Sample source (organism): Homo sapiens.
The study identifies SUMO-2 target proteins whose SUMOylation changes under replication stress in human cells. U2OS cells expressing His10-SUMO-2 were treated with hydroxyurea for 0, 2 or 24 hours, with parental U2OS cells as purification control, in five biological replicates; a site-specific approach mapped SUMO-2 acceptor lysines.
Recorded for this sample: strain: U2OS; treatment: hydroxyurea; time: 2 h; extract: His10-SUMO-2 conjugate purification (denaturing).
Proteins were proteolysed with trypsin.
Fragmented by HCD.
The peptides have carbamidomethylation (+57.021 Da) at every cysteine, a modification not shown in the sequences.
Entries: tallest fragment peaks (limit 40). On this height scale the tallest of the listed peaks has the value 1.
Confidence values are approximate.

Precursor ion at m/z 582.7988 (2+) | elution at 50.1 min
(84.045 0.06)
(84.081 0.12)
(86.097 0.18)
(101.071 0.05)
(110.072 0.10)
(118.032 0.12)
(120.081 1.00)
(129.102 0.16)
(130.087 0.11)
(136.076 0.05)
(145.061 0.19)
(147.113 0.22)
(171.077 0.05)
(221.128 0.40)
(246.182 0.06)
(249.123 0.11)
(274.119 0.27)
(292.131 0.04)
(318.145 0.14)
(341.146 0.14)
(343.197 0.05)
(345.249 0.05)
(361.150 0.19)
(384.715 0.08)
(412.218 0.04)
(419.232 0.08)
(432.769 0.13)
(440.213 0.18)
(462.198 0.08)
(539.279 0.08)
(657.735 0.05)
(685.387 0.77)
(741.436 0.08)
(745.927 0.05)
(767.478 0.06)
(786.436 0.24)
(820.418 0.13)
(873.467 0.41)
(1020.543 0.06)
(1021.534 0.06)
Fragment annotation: 120.081: Imm-F; 685.387: y6; 873.467: y8; 274.119: b2-H2O; 786.436: y7; 147.113: y1; 361.150: b3-H2O; 145.061: b1; 440.213: PNEV internal; 129.102: y1-H2O; 341.146: PNE internal; 84.081: Imm-K-NH3; 130.087: y1-NH3; 462.198: b4-H2O; 384.715: y7-H2O(2+); 539.279: PNEVV internal; 84.045: Imm-E-H2O; 1020.543: y9; 246.182: y2; 343.197: y6(2+); 345.249: y3; 292.131: b2
Best match: [+43.0058]-TFSTPNEVVK [99%]
Formula: C51H81N13O18
Precursor mass error: +0.7 ppm
Intensity explained: 71%
Bond coverage: 7 of 9
Protein: Zinc finger and BTB domain-containing protein 2 (ZBTB2, Q8N680)
Taxon: Homo sapiens
Residues whose order the peaks leave open: P5-E7